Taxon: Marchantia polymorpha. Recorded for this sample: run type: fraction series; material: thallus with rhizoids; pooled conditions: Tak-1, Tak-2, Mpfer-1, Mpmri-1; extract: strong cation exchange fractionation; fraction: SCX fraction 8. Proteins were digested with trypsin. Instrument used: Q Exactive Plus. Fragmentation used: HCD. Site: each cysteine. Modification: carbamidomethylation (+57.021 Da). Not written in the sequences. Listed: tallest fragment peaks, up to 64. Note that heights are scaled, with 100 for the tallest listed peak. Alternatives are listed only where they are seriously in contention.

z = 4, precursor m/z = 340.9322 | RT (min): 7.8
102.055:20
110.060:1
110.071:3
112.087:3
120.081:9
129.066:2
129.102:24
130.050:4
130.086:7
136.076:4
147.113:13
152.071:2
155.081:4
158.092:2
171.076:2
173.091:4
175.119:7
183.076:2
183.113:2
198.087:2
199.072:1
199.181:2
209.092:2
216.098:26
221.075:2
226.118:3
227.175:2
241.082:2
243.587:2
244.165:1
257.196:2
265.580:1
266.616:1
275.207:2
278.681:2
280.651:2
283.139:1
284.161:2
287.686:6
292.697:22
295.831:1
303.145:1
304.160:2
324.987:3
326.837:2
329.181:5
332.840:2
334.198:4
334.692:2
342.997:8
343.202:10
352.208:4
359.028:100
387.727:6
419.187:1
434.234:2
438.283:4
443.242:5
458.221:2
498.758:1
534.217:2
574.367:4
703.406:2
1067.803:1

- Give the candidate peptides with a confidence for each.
  TNLEEAEGNKKK
Assignment confidence: near certain
Close rivals: none in contention

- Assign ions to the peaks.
  y1 = 147.11; y2 = 275.21; y5 = 574.37; y5^2+ = 287.69; y6 = 703.41; y6^2+ = 352.21; y7^2+ = 387.73; b2 = 216.10; b3 = 329.18; b4 = 458.22; y1-H2O = 129.10; y1-NH3 = 130.09; y2-H2O = 257.20; y6-H2O^2+ = 343.20; y8-H2O^2+ = 443.24; b2-H2O = 198.09; b2-NH3 = 199.07; Imm-E = 102.06

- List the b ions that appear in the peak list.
  b2, b3 and b4.

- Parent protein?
  ATP synthase epsilon chain, chloroplastic (atpE, P06285), residues 100 to 111.

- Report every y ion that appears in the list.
  y1, y2, y5, y6 and y7.